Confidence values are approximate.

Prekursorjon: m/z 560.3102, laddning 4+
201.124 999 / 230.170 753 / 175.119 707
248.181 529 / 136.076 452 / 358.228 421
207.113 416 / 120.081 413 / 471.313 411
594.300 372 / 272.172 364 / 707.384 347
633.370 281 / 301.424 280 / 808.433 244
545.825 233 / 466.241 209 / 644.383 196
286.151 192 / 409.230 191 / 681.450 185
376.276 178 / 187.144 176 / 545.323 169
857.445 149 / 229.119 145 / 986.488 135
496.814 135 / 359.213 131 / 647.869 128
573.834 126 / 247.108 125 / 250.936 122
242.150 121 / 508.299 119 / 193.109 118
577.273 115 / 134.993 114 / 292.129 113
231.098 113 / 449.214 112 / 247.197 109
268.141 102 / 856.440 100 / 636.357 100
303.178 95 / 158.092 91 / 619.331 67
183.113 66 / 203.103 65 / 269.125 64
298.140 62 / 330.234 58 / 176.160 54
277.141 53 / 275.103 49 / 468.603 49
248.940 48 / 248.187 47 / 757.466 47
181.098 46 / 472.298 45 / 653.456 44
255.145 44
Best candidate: [+229.1629]-QLPLHRDGFHTLQYQR - 0.99
PTMs: a TMT 6/10/11-plex tag on the N-terminus | Calculated mass: 2237.2021 Da | Intensity explained: 45% | Cleavages seen: 11 of 15 | Protein match: Disks large-associated protein 2 (Dlgap2, Q8BJ42) | Position in protein: 202-217 | Organism: Mus musculus | Order taken from the database: P3-L4, H5-D7, F9-H10
Fragment ions: y1 175.12; y2 303.18; y3 466.24; y4 594.30; y5 707.38; y6 808.43; b1 358.23; b2 471.31; b4 681.45; b7²⁺ 545.32; b8²⁺ 573.83; y1-NH3 158.09; y2-NH3 286.15; y3-NH3 449.21; y4-NH3 577.27; a1 330.23; a4 653.46; internal-PLHRD 619.33; Imm-F 120.08; Imm-Y 136.08; whole tag 230.17

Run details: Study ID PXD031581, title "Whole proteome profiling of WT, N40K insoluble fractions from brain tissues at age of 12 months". The sample is from Mus musculus. Cleavage enzyme: trypsin. Note that the data were acquired on Q Exactive HF with HCD fragmentation.